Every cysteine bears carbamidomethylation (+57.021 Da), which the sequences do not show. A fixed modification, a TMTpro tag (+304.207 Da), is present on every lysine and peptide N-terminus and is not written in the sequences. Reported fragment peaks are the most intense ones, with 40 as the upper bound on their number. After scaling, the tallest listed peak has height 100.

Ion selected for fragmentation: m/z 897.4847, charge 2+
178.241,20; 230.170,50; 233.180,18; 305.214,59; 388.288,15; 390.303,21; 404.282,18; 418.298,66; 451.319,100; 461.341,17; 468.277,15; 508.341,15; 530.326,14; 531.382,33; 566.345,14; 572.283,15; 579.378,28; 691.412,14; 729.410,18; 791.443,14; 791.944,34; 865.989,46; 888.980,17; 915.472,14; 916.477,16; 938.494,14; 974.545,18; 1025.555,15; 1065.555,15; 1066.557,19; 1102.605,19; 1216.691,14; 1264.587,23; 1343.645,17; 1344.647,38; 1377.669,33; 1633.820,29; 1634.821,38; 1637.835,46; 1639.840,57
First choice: LLCSTGEYDK
Conf.: 0.99
Mods: only the fixed ones
Error: +1.2 ppm
Cleavages seen: 7 of 9
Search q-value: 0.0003
Protein: Superkiller complex protein 3 (SKIC3, Q6PGP7)
Precursor neutral mass: 1792.955 Da
Order not fixed by the main ion series: S4-T5, G6-E7
Matched peaks: tag ion at 305.214 | a1 at 390.303 | b1 at 418.298 | y1 at 451.319 | b2 at 531.382 | y2 at 566.345 | b3 at 691.412 | y3 at 729.410 | y5 at 915.472 | y5 M+1 at 916.477 | b7 at 1065.555 | b7 M+1 at 1066.557 | b9 at 1343.645

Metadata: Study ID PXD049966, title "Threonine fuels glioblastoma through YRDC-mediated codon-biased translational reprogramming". The specimen is from Homo sapiens. Sample conditions: strain: GSC456; material: glioblastoma stem cells; health: glioblastoma; fraction: 04. The sample was digested using trypsin. Spectra from Orbitrap Fusion Lumos, fragmentation method HCD.